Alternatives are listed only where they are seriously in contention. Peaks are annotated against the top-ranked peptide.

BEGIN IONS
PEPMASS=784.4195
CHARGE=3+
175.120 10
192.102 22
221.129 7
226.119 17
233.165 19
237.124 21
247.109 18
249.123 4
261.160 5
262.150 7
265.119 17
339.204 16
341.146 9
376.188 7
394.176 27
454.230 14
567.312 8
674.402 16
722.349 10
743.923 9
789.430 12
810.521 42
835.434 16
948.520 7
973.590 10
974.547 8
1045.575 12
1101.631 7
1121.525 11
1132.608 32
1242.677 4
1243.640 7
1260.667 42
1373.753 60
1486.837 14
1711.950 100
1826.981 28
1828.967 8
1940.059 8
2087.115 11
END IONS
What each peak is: y1 at 175.120 | y2 at 262.150 | y5 at 674.402 | y6 at 789.430 | y7 at 974.547 | y8 at 1045.575 | y9 at 1132.608 | y10 at 1260.667 | y11 at 1373.753 | y12 at 1486.837 | y12 2+ at 743.923 | y14 at 1711.950 | y15 at 1826.981 | y16 at 1940.059 | y17 at 2087.115 | b2 at 265.119 | y10-H2O at 1242.677 | y10-NH3 at 1243.640 | b2-H2O at 247.109 | b3-H2O at 394.176 | a2 at 237.124 | internal TF-CO at 221.129 | internal PQ at 226.119 | internal FI-CO at 233.165 | internal TF at 249.123 | internal FI at 261.160 | internal PQI at 339.204 | internal DPQ at 341.146 | internal FID at 376.188 | internal IDPQ at 454.230
Ranked matches:
  YTFIDPQIIQSAK(cam)DWLISR	90%
Modified residues: carbamidomethylation on K13; Molecular formula: C109H167N27O31; Precursor error: +1.9 ppm; Explained intensity: 80%; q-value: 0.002; Precursor neutral mass: 2350.237 Da; Residues the ladder does not order: Y1-T2, P6-Q7, W15-I17

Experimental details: The sample comes from Danio rerio. Sample conditions: material: regenerating mandible tissue. The digesting enzyme was trypsin. Source instrument: Q Exactive HF. These are deconvoluted peaks, so an ion of higher charge, the precursor included, can appear at its 1+ m/z.